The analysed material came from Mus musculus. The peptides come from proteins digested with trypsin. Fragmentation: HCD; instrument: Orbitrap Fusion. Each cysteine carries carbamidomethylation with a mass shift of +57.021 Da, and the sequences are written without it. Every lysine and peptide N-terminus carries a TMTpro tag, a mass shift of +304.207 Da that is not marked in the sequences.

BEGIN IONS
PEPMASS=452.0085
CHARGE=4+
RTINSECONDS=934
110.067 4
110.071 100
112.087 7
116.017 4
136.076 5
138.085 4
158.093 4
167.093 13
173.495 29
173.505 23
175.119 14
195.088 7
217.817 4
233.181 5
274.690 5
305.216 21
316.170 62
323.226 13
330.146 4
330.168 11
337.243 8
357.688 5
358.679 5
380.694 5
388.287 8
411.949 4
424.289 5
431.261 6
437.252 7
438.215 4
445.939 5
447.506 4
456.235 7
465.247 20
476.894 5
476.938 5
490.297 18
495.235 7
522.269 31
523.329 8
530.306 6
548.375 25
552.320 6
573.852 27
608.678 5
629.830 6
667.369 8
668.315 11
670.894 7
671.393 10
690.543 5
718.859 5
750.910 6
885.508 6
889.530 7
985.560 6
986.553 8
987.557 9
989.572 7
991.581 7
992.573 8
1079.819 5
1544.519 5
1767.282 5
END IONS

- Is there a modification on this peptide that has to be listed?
  No, nothing to report.

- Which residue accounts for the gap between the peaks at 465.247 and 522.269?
  The difference is 57.022, which corresponds to glycine (G), residue mass 57.021.

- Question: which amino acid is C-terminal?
  It is lysine (K).

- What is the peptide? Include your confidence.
  CGHTNNLRPK
Assignment confidence: 99%
Runners-up: none in contention

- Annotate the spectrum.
  imm H	110.071
imm R-17	112.087
y2^2+	274.690
intact tag	305.216
b3^2+	330.168
b4^2+	380.694
a1	437.252
prec-18^4+	447.506
b1	465.247
b2	522.269
y6^2+	523.329
y2	548.375
y7^2+	573.852
y9^2+	670.894
y9^2+ iso1	671.393